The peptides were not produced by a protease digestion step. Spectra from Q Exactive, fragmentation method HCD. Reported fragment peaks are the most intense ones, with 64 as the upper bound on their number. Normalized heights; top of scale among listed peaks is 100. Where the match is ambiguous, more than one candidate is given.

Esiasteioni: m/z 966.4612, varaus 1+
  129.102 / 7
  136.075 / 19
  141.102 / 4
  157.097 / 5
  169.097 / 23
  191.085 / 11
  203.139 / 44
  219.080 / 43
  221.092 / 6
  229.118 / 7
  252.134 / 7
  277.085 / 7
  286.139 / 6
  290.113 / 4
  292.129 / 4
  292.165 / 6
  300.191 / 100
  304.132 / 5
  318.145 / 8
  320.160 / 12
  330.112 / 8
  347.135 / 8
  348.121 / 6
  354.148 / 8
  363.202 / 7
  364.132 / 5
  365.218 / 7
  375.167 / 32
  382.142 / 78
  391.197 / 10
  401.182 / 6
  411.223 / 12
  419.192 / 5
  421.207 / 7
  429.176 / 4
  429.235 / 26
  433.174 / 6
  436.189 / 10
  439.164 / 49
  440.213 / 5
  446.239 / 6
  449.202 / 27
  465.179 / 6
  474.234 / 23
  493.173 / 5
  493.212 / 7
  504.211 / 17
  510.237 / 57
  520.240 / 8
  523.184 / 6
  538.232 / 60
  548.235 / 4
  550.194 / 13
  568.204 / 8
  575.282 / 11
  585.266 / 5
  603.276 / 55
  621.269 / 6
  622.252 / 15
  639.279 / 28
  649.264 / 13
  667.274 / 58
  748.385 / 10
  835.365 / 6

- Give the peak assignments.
  129.102: int. GV-CO
136.075: imm(Y)
141.102: int. PA-CO
157.097: int. GV
169.097: int. PA
191.085: a2
203.139: y2
219.080: b2
221.092: int. YG
229.118: int. VE
286.139: int. GVE
292.129: int. AYG
300.191: y3
318.145: b3-CH4SO
320.160: int. YGV
354.148: a3
375.167: b4-CH4SO
382.142: b3
391.197: int. AYGV
411.223: y4-H2O
429.235: y4
439.164: b4
449.202: int. YGVE
474.234: b5-CH4SO
510.237: a5
538.232: b5
603.276: b6-CH4SO
639.279: a6
649.264: b6-H2O
667.274: b6
748.385: y7
835.365: b8

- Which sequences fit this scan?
  1) M(+15.99)AYGVEPAL [almost certain, 99%]

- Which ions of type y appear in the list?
  y2, y3, y4 and y7.

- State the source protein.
  Bromodomain adjacent to zinc finger domain protein 2A (BAZ2A, Q9UIF9), residues 946 to 954.

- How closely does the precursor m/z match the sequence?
  Theory gives m/z 966.4601; the error is then +1.1 ppm.